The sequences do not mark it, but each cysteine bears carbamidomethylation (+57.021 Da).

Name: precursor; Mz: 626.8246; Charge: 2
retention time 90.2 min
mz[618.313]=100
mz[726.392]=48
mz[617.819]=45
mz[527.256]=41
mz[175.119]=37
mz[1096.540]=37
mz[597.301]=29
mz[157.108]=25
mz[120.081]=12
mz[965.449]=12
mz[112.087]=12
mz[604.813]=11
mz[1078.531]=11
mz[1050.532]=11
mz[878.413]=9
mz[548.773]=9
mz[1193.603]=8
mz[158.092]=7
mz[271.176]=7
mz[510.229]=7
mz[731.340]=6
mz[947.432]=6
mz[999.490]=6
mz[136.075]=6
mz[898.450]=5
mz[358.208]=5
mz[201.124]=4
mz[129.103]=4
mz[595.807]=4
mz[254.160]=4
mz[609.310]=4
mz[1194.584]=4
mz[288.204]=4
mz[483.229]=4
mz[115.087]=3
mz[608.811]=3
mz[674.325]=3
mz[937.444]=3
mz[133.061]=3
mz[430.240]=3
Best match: RPTGDFGFSLR (0.99)
Elemental formula: C56H85N17O16; Calculated mass: 1251.6360 Da; Error: -1.1 ppm; Protein: Unconventional myosin-XVIIIa (MYO18A, Q92614); Residues: 226-236; Precursor neutral mass: 1251.635 Da; Residues whose order the peaks leave open: G4-D5
Fragment ions:
mz,ion
175.119,y1
288.204,y2
726.392,y6
898.450,y8
999.490,y9
1096.540,y10
548.773,y10^2
254.160,b2
527.256,b5
674.325,b6
731.340,b7
878.413,b8
965.449,b9
483.229,b9^2
1078.531,b10
157.108,y1-H2O
158.092,y1-NH3
271.176,y2-NH3
358.208,y3-NH3
510.229,b5-NH3
947.432,b9-H2O
1050.532,a10
617.819,p-H2O^2
618.313,p-NH3^2
201.124,internal SL
112.087,immonium R-NH3
120.081,immonium F

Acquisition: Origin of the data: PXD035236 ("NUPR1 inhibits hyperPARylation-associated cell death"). The sample material stems from Homo sapiens. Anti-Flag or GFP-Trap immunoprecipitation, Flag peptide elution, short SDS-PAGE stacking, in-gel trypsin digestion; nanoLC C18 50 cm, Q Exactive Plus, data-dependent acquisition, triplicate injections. The sample: strain: MiaPaCa-2; material: cell lysate immunoprecipitate; genotype: Flag-NUPR1 overexpression; treatment: glucose starvation; time: 24 h; extract: anti-Flag immunoprecipitation. Cleavage enzyme: trypsin. The mass spectrometer used was Q Exactive Plus, with HCD as the fragmentation method.